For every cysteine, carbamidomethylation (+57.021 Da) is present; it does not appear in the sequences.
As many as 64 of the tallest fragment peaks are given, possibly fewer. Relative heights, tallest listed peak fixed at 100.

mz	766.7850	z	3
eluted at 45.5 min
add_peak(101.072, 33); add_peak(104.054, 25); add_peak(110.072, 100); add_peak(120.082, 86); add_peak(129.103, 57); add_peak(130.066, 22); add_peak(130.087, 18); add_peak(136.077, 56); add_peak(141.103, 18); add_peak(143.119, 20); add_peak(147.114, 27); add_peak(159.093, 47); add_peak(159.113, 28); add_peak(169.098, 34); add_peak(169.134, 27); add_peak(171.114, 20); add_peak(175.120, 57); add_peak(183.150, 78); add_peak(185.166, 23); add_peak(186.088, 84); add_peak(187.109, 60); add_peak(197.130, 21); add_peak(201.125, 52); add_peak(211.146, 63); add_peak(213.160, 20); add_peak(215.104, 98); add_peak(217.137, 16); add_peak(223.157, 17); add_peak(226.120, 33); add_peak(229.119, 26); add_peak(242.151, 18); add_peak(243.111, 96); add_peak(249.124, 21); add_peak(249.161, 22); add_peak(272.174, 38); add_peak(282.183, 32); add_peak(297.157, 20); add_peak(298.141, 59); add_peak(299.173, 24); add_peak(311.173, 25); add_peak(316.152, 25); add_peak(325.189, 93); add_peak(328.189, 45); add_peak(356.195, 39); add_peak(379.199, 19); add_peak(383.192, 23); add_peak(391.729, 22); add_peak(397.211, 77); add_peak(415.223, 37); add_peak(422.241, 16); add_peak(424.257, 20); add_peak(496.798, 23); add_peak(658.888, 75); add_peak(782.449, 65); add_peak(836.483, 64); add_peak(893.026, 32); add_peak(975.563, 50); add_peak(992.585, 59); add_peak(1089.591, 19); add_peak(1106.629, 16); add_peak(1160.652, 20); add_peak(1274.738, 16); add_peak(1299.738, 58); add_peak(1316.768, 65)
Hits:
1. VDLSVLGQGIPLNPLPAWRPR (confidence 99%)
Chemical formula: C106H172N30O27
Matched intensity: 54%
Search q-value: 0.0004
Neutral mass: 2297.333 Da
Residues the ladder does not order: V1-D2, G7-I10, P11-L12, P14-L15, P16-R19
Fragment assignments: imm Q (101.072) | imm W (159.093) | y1+ (175.120) | a2+ (187.109) | b2+ (215.104) | internal-GQG (243.111) | y2+ (272.174) | internal-LPA (282.183) | internal-DLS-H2O (298.141) | y4-NH3++ (299.173) | internal-DLS (316.152) | internal-PLN (325.189) | b3+ (328.189) | internal-LGQG (356.195) | y6++ (391.729) | b4-H2O+ (397.211) | b4+ (415.223) | internal-PLNP (422.241) | y8++ (496.798) | y11++ (658.888) | y6+ (782.449) | y15++ (836.483) | y16++ (893.026) | y8-NH3+ (975.563) | y8+ (992.585) | y9+ (1106.629) | y11-NH3+ (1299.738) | y11+ (1316.768)

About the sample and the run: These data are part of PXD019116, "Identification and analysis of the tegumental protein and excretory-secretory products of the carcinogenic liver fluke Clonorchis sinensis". The study covers Rattus norvegicus and Clonorchis sinensis. Conditions of this sample: time: adult stage. Protease for the digest: trypsin. Data acquired on LTQ Orbitrap Elite.